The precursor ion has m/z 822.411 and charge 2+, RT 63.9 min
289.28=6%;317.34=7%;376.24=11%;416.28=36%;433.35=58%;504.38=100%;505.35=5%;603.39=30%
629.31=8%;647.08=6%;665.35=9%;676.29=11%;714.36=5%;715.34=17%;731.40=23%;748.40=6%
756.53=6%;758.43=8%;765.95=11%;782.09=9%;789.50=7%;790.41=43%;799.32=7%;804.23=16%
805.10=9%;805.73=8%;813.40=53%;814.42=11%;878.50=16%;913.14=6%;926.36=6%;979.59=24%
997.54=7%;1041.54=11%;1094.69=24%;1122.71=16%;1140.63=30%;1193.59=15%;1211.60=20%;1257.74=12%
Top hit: LTGDYDTM(+15.99)QVAGK(+229.16)
Match confidence: almost certain
Alternatives: none
Modified residues: oxidation on M8 and a TMT 6/10/11-plex tag on K13
Monoisotopic mass: 1642.8075 Da
Bond coverage: 11 of 12
Organism: Paratrimastix pyriformis
Order not shown by the fragments: G3-D4
Assigned peaks: y1 = 376.24, y2-NH3 = 416.28, y2 = 433.35, y3 = 504.38, y3 iso1 = 505.35, y4 = 603.39, y9++ = 629.31, b6 = 665.35, y5-NH3 = 714.36, y11++ = 715.34, y5 = 731.40, b7-H2O = 748.40, y12++ = 765.95, precursor-H2O++ = 813.40, y6 = 878.50, y7 = 979.59, b9 = 1041.54, y8 = 1094.69, b10-H2O = 1122.71, b10 = 1140.63, b11-H2O = 1193.59, b11 = 1211.60, y9 = 1257.74

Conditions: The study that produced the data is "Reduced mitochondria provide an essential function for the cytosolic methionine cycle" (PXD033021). Biological source: Paratrimastix pyriformis. Sample details: material: cells; tmt channels: differential centrifugation subcellular fractions (LOPIT). Enzymatic digestion was performed using trypsin. Note that the data were acquired on Orbitrap Fusion with CID fragmentation. Fragment m/z values are accurate only to about 0.5.